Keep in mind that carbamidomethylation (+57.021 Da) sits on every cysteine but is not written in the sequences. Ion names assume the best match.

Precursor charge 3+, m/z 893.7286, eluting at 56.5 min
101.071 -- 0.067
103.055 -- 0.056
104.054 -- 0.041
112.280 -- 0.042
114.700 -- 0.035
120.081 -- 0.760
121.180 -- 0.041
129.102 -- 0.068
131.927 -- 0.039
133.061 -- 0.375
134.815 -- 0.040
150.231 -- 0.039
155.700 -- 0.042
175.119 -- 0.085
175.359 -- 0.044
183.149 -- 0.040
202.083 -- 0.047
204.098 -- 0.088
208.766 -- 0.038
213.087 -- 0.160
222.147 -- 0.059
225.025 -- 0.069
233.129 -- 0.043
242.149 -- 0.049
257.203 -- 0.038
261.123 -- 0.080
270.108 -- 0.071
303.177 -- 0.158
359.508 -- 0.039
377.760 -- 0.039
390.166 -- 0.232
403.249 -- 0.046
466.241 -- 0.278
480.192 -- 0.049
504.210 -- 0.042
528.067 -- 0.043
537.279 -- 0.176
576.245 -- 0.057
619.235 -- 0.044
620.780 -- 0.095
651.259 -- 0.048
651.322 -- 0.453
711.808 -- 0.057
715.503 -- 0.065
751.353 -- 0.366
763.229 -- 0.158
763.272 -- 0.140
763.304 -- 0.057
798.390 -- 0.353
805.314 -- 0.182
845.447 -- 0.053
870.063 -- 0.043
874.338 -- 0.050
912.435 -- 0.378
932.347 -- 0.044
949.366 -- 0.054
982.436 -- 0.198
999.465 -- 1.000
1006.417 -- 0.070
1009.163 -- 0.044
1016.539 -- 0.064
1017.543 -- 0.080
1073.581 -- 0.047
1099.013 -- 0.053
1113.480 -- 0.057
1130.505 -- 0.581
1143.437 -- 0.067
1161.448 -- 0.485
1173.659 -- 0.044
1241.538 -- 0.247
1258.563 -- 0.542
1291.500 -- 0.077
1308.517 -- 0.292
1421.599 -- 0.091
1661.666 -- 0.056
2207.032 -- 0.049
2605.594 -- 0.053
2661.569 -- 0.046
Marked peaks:
m/z 175.119: y1 +R
m/z 303.177: y2 +Q
m/z 466.241: y3 +Y
m/z 537.279: y4 +A
m/z 651.322: y5 +N
m/z 798.390: y6 +F
m/z 912.435: y7 +N
m/z 999.465: y8 +S
m/z 1130.505: y9 +M
m/z 1258.563: y10 +Q
m/z 261.123: b2 +PY
m/z 390.166: b3 +E
m/z 576.245: b4 +W
m/z 805.314: b6 +ND
m/z 949.366: b8 +SG
m/z 1161.448: b10 +PD
m/z 1308.517: b11 +F
m/z 1421.599: b12 +I
m/z 982.436: y8-NH3
m/z 1113.480: y9-NH3
m/z 1241.538: y10-NH3
m/z 620.780: y10-H2O^2
m/z 751.353: y12-NH3^2
m/z 874.338: b7-H2O
m/z 932.347: b8-NH3
m/z 1143.437: b10-H2O
m/z 1291.500: b11-NH3
m/z 233.129: a2
m/z 202.083: internal SN
m/z 213.087: internal PD
m/z 242.149: internal IQ
m/z 270.108: internal GPD
m/z 480.192: internal MSNF
m/z 101.071: immonium Q
m/z 104.054: immonium M
m/z 120.081: immonium F
Proposed peptide: PYEWNDSGPDFIQMSNFNAYQR [firm]
Molecular formula: C120H163N31O38S; Monoisotopic mass: 2678.1496 Da; Share of listed intensity explained: 75%; Bond coverage: 17 of 21; Protein match: RB-associated KRAB zinc finger protein (RBAK, Q9NYW8); Position in protein: 232-253; Neutral mass: 2678.164 Da

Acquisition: Sample source (organism): Homo sapiens. Sample details: strain: U2OS; material: cells; extract: SUMO-modified peptides enriched; method: Q Exactive HF, fractionated; fraction: fraction 5. Protease used: trypsin. Fragmented using HCD.